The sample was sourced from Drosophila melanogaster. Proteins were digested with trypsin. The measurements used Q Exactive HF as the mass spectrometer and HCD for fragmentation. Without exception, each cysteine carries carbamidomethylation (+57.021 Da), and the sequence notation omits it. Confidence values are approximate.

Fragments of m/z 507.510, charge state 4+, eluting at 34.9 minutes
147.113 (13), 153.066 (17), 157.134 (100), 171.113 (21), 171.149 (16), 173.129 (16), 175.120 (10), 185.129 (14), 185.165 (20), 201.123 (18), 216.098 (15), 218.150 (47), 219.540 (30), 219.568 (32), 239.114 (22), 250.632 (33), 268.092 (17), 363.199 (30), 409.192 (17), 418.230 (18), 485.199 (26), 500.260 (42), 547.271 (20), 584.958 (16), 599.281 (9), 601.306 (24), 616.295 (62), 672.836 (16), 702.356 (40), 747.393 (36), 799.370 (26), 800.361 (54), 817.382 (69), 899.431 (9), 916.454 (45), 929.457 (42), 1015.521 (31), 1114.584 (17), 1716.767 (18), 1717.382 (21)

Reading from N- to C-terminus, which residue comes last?
R, arginine.

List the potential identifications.
LGSQSTTHTVVVDTTHTSR (99%)

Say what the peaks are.
m/z 175.120: y(1)
m/z 363.199: y(3)
m/z 500.260: y(4)
m/z 250.632: y(4)(2+)
m/z 601.306: y(5)
m/z 702.356: y(6)
m/z 817.382: y(7)
m/z 409.192: y(7)(2+)
m/z 916.454: y(8)
m/z 1015.521: y(9)
m/z 1114.584: y(10)
m/z 171.113: b(2)
m/z 799.370: y(7)-H2O
m/z 800.361: y(7)-NH3
m/z 899.431: y(8)-NH3
m/z 173.129: internal-TV-CO
m/z 201.123: internal-TV
m/z 216.098: internal-SQ
m/z 239.114: internal-TH

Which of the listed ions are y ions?
y1, y3, y4, y5, y6, y7, y8, y9 and y10.